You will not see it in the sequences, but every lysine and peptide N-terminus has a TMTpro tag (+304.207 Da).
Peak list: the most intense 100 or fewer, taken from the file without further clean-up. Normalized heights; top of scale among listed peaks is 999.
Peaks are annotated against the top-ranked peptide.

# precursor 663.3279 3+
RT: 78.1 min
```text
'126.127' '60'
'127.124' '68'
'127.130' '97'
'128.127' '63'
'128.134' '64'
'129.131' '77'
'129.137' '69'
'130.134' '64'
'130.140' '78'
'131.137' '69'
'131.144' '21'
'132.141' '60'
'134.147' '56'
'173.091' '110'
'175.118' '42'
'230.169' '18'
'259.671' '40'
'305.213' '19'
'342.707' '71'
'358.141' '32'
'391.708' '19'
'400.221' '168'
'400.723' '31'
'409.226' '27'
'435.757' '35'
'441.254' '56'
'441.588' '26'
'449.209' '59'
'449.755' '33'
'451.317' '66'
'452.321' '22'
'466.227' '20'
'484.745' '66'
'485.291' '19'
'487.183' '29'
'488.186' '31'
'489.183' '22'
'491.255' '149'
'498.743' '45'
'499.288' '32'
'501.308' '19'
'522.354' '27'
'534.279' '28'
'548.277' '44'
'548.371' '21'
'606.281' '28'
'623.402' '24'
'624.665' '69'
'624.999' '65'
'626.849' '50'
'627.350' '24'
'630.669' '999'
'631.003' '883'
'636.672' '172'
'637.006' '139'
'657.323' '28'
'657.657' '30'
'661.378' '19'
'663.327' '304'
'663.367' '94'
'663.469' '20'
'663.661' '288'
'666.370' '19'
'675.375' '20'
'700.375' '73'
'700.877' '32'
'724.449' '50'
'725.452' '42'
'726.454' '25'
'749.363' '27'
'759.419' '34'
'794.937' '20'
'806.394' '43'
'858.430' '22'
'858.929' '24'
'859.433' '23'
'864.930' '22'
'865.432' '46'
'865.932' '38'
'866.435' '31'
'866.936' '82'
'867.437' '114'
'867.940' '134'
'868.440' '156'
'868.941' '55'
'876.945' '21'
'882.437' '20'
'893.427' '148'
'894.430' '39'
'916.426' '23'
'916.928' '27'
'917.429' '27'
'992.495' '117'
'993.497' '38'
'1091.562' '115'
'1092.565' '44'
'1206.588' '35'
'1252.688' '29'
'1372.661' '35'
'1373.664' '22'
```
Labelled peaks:
175.118 y1 +R
491.255 y4 +NTT
606.281 y5 +D
806.394 y7 +SI
893.427 y8 +S
992.495 y9 +V
1091.562 y10 +V
1206.588 y11 +D
259.671 b2^2 +GR
449.209 b5^2 +PS[+79.9663]D
498.743 b6^2 +V
548.277 b7^2 +V
749.363 b11^2
1372.661 y13-98
501.308 b2-17
342.707 b4-98^2
400.221 b5-98^2
449.755 b6-98^2
499.288 b7-98^2
700.375 b11-98^2
630.669 precursor-98^3
657.323 precursor-18^3
663.327 precursor^3
305.213 whole tag
126.127 reporter
127.124 reporter
127.130 reporter
128.127 reporter
128.134 reporter
129.131 reporter
129.137 reporter
130.134 reporter
130.140 reporter
131.137 reporter
131.144 reporter
132.141 reporter
134.147 reporter
400.723 b5-98^2 iso1
631.003 precursor-98^3 iso1
657.657 precursor-18^3 iso1
663.661 precursor^3 iso1
700.877 b11-98^2 iso1
894.430 y8 iso1
993.497 y9 iso1
1092.565 y10 iso1
1373.664 y13-98 iso1
Candidates, best first: {"GRPS[+79.9663]DVVSSIDNTTR": "98%"}
Share of listed intensity explained: 67% | Bonds covered: 9 of 14 | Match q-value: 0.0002 | Order not shown by the fragments: G1-R2, P3-S4, S9-I10, N12-T14

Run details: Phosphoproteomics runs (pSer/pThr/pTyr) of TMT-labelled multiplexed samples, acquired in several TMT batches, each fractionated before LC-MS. Sample details: fraction: 5. Proteins were proteolysed with trypsin. Fragmentation mode: HCD.